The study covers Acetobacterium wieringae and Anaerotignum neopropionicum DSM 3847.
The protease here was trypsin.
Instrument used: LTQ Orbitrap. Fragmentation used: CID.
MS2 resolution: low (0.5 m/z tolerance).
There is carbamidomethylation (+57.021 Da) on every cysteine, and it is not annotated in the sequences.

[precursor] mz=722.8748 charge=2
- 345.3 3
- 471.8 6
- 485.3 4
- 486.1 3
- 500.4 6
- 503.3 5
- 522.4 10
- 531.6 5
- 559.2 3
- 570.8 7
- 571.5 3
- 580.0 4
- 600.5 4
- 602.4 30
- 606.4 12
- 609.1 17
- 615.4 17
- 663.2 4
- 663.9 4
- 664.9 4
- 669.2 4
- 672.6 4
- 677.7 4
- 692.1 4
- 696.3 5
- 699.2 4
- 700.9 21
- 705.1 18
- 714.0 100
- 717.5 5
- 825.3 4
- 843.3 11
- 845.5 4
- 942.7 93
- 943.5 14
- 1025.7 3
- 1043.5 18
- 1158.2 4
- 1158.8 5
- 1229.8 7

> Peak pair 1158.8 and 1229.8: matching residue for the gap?
The peaks are 71.0 apart, matching alanine (A) with residue mass 71.0.

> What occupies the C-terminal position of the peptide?
Arginine [R].

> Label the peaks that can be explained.
y3 (345.3), y9 2+ (471.8), b5-H2O (485.3), b5 (503.3), y10 2+ (522.4), y11 2+ (580.0), y6 (602.4), y12-H2O 2+ (606.4), y12 2+ (615.4), y13 2+ (672.6), precursor-H2O 2+ (714.0), y7 (717.5), b8 (843.3), y8 (845.5), y9 (942.7), y9 iso1 (943.5), y10-H2O (1025.7), y10 (1043.5), y11 (1158.8), y12 (1229.8)

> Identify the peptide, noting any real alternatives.
TNADTPKDASVAVR
Match confidence: 99%

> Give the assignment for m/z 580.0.
Peak at m/z 580.0, assigned y11 2+: the last 11 residues (DTPKDASVAVR), charge 2+.